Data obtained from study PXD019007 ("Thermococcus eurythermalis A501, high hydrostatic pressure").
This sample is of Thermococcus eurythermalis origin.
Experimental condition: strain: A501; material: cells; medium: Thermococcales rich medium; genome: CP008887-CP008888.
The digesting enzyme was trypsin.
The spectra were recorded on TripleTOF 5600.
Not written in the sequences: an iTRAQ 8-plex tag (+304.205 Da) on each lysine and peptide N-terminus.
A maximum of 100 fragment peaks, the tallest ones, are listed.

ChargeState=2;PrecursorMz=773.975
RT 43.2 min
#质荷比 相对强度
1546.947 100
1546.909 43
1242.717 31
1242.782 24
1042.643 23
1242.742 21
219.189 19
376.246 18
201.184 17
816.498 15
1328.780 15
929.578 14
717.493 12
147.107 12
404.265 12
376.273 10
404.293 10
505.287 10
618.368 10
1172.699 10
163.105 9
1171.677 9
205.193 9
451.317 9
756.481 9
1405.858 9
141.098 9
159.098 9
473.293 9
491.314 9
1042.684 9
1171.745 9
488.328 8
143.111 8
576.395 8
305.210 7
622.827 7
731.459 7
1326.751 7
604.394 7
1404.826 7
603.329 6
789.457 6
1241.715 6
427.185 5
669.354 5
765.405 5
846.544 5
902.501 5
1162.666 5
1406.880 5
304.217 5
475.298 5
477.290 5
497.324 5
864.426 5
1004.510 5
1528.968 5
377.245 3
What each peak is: 305.210: whole tag; 376.246: b1; 477.290: a2; 488.328: y4; 505.287: b2; 618.368: b3; 731.459: b4; 816.498: y7; 929.578: y8; 1042.643: y9; 1171.677: y10; 1241.715: b9-H2O; 1242.717: b9-NH3; 1546.947: precursor
Top hit: AELLTNLSLIR
Probability: 0.99
Mods: only the fixed ones
Monoisotopic mass: 1545.9397 Da
Explained intensity: 38%